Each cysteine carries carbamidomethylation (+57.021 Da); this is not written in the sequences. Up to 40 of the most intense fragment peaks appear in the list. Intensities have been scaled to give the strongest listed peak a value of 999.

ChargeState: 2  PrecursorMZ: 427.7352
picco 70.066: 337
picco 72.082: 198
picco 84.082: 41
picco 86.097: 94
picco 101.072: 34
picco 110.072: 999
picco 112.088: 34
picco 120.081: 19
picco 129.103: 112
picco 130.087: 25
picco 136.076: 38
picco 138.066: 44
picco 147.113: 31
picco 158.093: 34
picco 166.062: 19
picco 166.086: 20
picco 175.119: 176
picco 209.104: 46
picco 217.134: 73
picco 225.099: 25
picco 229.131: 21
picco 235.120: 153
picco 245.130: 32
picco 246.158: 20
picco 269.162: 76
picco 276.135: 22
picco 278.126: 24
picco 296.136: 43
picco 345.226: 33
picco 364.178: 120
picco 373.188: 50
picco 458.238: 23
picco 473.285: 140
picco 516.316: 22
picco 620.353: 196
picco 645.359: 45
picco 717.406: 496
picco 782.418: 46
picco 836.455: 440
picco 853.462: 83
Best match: HPFQVAR
Probability correct: 99%
PTMs: none; Formula: C39H59N13O9; Error: -0.0 ppm; Matched intensity: 71%; Bond coverage: 6 of 6; Protein match: Small ribosomal subunit protein uS4 (rpsD, A0ABY3ZAN9); Location: 148-154; Precursor neutral mass: 853.456 Da
Assigned peaks: 70.066: P immonium; 72.082: V immonium; 101.072: Q immonium; 110.072: H immonium; 112.088: R-17 immonium; 120.081: F immonium; 158.093: y1-17; 175.119: y1; 217.134: int PF-28; 229.131: y2-17; 235.120: b2; 245.130: int PF; 246.158: y2; 276.135: int FQ; 345.226: y3; 364.178: b3-18; 373.188: int PFQ; 473.285: y4; 620.353: y5; 717.406: y6

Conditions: Derived from Streptomyces rimosus subsp. rimosus. Experimental condition: material: cells. Peptides were generated by digestion with trypsin. Tandem mass spectra were obtained on Q Exactive HF. These are deconvoluted peaks, so an ion of higher charge, the precursor included, can appear at its 1+ m/z.